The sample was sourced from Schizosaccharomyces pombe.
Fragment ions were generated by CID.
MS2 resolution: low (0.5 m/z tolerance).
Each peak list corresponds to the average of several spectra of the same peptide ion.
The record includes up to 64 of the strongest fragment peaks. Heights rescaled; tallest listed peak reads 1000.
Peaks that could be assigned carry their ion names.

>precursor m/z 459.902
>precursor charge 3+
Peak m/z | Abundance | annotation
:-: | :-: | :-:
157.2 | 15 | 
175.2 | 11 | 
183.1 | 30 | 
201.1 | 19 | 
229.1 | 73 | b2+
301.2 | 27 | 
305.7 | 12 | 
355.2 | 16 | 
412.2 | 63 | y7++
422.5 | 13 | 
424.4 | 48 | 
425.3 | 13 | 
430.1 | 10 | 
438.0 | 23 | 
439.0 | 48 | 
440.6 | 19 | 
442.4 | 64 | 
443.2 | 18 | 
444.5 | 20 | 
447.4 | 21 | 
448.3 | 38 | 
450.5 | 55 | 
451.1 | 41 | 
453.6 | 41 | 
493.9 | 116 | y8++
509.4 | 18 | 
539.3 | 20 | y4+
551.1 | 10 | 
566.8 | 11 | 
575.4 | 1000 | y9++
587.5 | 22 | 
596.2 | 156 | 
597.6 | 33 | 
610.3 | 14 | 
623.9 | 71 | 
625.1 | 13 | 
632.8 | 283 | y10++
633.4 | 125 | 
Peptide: IDYYNVAHNIR
Reliability: near certain
PTMs: none | Calculated mass: 1376.6837 Da | Intensity explained: 59% | Source protein: Chromatin structure-remodeling complex subunit snf21 (snf21, Q9UTN6) | Protein's organism: Schizosaccharomyces pombe | Order not shown by the fragments: N5-A7, H8-R11